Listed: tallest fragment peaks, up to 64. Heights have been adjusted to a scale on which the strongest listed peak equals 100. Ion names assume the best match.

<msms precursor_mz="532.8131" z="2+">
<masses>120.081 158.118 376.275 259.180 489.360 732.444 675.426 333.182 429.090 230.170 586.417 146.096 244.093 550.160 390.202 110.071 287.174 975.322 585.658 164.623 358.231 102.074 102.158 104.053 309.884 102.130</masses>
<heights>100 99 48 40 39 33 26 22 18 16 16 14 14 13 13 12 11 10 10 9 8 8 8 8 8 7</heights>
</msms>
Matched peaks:
imm. F: 120.081
intact tag: 230.170
y1+: 376.275
b3+: 390.202
y4+: 675.426
Best match: [+42.0106]-SFLGLEK[+229.1629]
Confidence: 85%
Not ruled out: [+42.0106]-SFLGELK[+229.1629] (5%)
Mods: acetylation on the N-terminus and a TMT 6/10/11-plex tag on K7 | Calculated mass: 1063.6117 Da | Cleavages seen: 2 of 6 | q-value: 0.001 | Protein: Myotubularin related protein 6 (Mtmr6, A0A8I6AFC4) | Location: 2-8 | Taxon: Rattus norvegicus | Precursor neutral mass: 1063.612 Da | Order taken from the database: S1-L3, G4-E6

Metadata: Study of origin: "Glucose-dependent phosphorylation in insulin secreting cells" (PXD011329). Sample from Rattus norvegicus. Conditions of this sample: strain: INS-1E; material: cell lysate; medium: Krebs-Ringer bicarbonate HEPES buffer; multiplexed conditions: high glucose 16.7 mM and low glucose 2.5 mM at 5, 30 and 60 min. The enzyme used for digestion was trypsin. Data were collected on LTQ Orbitrap Elite.